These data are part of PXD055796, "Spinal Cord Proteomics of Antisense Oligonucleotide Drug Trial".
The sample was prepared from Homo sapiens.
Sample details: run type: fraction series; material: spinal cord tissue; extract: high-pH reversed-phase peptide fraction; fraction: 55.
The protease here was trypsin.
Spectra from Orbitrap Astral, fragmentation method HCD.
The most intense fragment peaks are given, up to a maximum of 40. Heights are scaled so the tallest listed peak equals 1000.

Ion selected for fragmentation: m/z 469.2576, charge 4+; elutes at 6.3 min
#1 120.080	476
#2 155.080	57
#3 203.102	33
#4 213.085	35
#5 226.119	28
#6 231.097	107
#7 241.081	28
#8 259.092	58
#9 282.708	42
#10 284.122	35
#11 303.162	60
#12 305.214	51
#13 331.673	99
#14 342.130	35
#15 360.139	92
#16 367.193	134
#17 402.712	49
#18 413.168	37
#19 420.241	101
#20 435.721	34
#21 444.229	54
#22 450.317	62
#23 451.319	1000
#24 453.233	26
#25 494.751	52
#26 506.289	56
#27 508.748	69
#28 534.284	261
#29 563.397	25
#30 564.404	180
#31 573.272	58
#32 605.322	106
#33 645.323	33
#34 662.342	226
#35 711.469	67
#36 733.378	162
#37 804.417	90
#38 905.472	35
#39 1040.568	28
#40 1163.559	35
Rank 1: [TMTpro]-DNAGAATEEFIK[TMTpro]
Confidence in the match: near certain
Mods: a TMTpro tag on the N-terminus and a TMTpro tag on K12 | Chemical formula: C70[13C]14H134N16[15N]4O27 | Monoisotopic mass: 1873.0078 Da | Bonds covered: 10 of 11 | Protein match: Fructose-bisphosphate aldolase C (ALDOC, P09972) | Protein's organism: Homo sapiens | Measured neutral mass: 1873.001 Da | Residues whose order the peaks leave open: none
Annotated peaks: 451.319 y1 +K[TMTpro]; 564.404 y2 +I; 282.708 y2²⁺; 711.469 y3 +F; 420.241 b1 +[TMTpro]-D; 534.284 b2 +N; 605.322 b3 +A; 662.342 b4 +G; 733.378 b5 +A; 804.417 b6 +A; 905.472 b7 +T; 1163.559 b9 +EE; 645.323 b4-NH3; 506.289 a2; 203.102 internal-TE-CO; 213.085 internal-TE-H2O; 231.097 internal-TE; 241.081 internal-EE-H2O; 259.092 internal-EE; 342.130 internal-TEE-H2O; 360.139 internal-TEE; 120.080 immonium F; 305.214 intact tag